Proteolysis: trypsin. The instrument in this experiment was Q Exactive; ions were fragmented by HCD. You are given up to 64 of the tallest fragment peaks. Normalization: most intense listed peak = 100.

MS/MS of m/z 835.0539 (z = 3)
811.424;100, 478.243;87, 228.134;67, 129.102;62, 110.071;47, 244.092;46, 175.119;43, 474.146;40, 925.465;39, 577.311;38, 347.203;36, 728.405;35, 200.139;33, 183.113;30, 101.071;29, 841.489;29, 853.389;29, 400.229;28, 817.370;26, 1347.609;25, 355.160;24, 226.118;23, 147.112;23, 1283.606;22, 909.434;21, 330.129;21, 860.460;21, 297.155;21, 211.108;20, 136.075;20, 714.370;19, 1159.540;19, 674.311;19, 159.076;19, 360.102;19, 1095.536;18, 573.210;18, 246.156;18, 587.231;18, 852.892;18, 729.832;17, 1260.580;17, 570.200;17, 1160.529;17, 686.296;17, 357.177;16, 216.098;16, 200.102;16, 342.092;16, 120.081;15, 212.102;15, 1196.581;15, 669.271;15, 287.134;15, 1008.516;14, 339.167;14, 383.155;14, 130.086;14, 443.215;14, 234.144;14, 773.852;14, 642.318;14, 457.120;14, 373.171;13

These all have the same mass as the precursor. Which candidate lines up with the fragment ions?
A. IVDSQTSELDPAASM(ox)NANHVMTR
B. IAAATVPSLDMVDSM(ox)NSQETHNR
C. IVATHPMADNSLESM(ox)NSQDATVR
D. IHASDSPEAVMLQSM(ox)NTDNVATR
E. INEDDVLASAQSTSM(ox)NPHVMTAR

Option E. Matched b and y ions: 1 for A, 1 for B, 1 for C, 2 for D and 20 for E.

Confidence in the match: near certain
Peaks accounted for: 811.424 y7 | 478.243 y4 | 228.134 b2 | 110.071 imm(H) | 244.092 int(NE) | 175.119 y1 | 474.146 int(NEDD) | 925.465 y8 | 577.311 y5 | 347.203 y3 | 200.139 a2 | 101.071 imm(Q) | 853.389 b8-17 | 817.370 y15^2 | 1347.609 y12 | 1283.606 y12-64 | 909.434 y17^2 | 330.129 int(DDV) | 211.108 b2-17 | 714.370 y6 | 1159.540 y10 | 674.311 y12^2 | 159.076 int(AS) | 360.102 int(EDD) | 1095.536 y10-64 | 246.156 y2 | 587.231 b5 | 852.892 y16^2 | 729.832 y13-17^2 | 1260.580 y11 | 570.200 b5-17 | 686.296 b6 | 357.177 b3 | 216.098 int(QS) | 200.102 int(AQ) | 342.092 int(EDD-18) | 212.102 int(NP) | 1196.581 y11-64 | 669.271 b6-17 | 287.134 int(SAQ) | 339.167 b3-18 | 443.215 int(DDVL) | 773.852 y14^2